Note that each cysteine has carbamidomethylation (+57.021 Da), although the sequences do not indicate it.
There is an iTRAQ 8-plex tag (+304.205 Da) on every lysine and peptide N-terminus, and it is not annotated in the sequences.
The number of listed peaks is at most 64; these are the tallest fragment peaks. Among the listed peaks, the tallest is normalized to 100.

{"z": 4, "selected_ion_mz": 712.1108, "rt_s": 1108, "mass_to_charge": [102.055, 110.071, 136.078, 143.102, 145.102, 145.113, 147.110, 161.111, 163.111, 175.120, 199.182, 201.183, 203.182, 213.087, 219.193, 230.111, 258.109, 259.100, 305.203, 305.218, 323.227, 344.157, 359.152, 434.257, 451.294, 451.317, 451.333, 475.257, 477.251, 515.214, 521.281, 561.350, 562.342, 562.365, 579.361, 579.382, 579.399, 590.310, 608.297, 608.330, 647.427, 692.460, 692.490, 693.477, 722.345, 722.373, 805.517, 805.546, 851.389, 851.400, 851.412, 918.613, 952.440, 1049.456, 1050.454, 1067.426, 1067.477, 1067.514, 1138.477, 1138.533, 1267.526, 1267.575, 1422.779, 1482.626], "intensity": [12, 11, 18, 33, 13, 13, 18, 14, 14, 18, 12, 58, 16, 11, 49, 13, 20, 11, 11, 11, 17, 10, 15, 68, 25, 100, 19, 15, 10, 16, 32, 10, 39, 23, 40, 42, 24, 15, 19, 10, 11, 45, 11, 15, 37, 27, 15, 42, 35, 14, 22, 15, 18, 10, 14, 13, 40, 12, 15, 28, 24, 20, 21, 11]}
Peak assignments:
102.06 → E immonium
230.11 → int TQ
258.11 → int EQ
434.26 → b1
451.32 → y1
521.28 → b2
562.34 → y2-NH3
579.36 → y7-H2O++
579.38 → y2
590.31 → b3-H2O
608.33 → b3
692.46 → y3
722.37 → b4
805.55 → y4
851.40 → b5
918.61 → y5
952.44 → b6
1049.46 → b7-H2O
1050.45 → b7-NH3
1067.48 → b7
1138.53 → b8
1267.58 → b9
1482.63 → b11
ID: ESSNETDAEQSSTQEILLQK
Confidence: very strong, 99%
Competing matches: none in contention
Mods: only the fixed ones | Elemental formula: C104[13C]14H197N31[15N]2O47 | Explained intensity: 47% | Observed mass: 2844.414 Da

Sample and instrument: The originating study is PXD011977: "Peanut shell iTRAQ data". organism=Arachis hypogaea. Sample conditions: run type: fraction series; material: shell; extract: high-pH reversed-phase peptide fraction; itraq channels: mixed treatment conditions. The proteins were cleaved with trypsin. The data come from TripleTOF 5600.